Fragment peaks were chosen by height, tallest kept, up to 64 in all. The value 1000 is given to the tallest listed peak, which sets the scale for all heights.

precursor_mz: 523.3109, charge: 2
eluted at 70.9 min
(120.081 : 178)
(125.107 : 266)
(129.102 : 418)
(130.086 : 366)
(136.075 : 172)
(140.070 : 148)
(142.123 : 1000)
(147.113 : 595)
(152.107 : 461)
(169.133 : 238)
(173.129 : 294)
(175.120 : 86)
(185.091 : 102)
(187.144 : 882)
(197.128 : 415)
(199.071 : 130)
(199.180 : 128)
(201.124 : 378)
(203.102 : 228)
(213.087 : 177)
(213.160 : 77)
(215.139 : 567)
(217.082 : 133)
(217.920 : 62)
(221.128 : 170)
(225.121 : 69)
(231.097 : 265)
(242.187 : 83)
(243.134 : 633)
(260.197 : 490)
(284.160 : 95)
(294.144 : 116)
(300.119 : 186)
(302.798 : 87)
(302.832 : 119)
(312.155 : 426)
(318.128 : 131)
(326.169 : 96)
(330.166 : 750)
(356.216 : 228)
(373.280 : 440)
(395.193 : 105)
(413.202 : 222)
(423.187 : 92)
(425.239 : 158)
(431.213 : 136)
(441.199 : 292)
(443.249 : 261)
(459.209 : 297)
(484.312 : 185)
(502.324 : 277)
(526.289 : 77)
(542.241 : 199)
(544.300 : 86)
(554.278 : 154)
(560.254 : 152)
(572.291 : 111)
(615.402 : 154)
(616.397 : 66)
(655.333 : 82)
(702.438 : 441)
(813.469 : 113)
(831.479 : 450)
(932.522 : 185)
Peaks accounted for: y1 = 147.113 | y2 = 260.197 | y3 = 373.280 | y4 = 502.324 | y5 = 615.402 | y6 = 702.438 | y7 = 831.479 | y8 = 932.522 | b2 = 215.139 | b4 = 431.213 | b5 = 544.300 | y1-H2O = 129.102 | y1-NH3 = 130.086 | y2-H2O = 242.187 | y4-H2O = 484.312 | y7-H2O = 813.469 | b2-H2O = 197.128 | b3-H2O = 326.169 | b4-H2O = 413.202 | b5-H2O = 526.289 | b6-H2O = 655.333 | a2 = 187.144 | int(TES-H2O) = 300.119 | int(ESI-H2O) = 312.155 | int(TES) = 318.128 | int(ESI) = 330.166 | int(IEL) = 356.216 | int(SIEL) = 443.249 | int(ESIE) = 459.209
Likeliest peptide: LTESIELLK - firm
Mods: none | Formula: C47H84N10O16 | Monoisotopic mass: 1044.6067 Da | Bonds covered: 8 of 8 | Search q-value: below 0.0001 | Protein: Aspartate ammonia-lyase (aspA, B4EXE5) | Location: 163-171 | Protein's organism: Proteus mirabilis | Order not shown by the fragments: none

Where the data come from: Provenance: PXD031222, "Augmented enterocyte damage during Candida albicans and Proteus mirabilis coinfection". Species listed for the study: Candida albicans and Proteus mirabilis HI4320. Recorded for this sample: strain: HI4320; medium: KBM cell culture medium; treatment: none (unconditioned medium); time: 5 h. Proteolysis: trypsin. Instrument of acquisition: Q Exactive HF.